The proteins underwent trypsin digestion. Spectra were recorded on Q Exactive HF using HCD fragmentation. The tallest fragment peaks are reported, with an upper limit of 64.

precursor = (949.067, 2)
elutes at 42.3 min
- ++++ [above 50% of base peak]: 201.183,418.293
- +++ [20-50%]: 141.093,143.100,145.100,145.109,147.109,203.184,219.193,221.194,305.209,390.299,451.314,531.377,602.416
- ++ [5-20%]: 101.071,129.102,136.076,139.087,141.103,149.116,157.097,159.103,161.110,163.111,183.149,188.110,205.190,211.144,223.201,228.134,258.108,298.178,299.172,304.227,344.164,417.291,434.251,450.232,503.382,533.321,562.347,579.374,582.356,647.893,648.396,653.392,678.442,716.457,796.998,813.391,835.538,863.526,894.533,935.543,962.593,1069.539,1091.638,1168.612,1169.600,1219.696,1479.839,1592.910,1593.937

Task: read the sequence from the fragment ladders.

The precursor is at m/z 949.067, its charge is 2+, and its neutral mass is 1896.119 Da.

y series, read from the C-terminus, beginning at water plus a proton (19.018):
y1 451.314: +432.296 = K(+304.21)
y2 579.374: +128.060 = Q
y3 678.442: +99.068 = V
y5 935.543: +257.101 = a gap consistent with A + W, or C(+57.02) + P, or E + Q
y? 1479.839: +544.296 = unidentified residues
The gap from the last y ion to the whole peptide (MH+) is 417.29, which corresponds to L/I with the terminal +304.21

b series, read from the N-terminus, starting from a proton (1.007):
b1 418.293: +417.286 = L/I with the terminal +304.21
b2 531.377: +113.084 = L/I
b3 602.416: +71.039 = A
b4 716.457: +114.041 = N
b5 863.526: +147.069 = F
b6 962.593: +99.067 = V
b7 1091.638: +129.045 = a gap consistent with E
b8 1219.696: +128.058 = Q
(MH+ - H2O) less the final b ion: 659.42 = unidentified residues

Sequence with mass gaps: (itraq8)-LLANFV(129.045 Da)QVQK(itraq8). I and L are not distinguished.

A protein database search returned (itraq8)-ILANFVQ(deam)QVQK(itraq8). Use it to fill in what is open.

Q(deam) weighs 129.043, for the gap of 129.045.
Its calculated mass is 1896.129 Da, and the precursor gives 1896.119.

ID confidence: good, 95%
Peak assignments: y1 (451.31), y2 (579.37), y3 (678.44), y5 (935.54), y10 (1479.84), b1 (418.29), b2 (531.38), b3 (602.42), b4 (716.46), b5 (863.53), b6 (962.59), b7 (1091.64), b8 (1219.70), y2-NH3 (562.35), a1 (390.30), a2 (503.38), internal-LAN (299.17), Imm-Q (101.07), intact tag (305.21)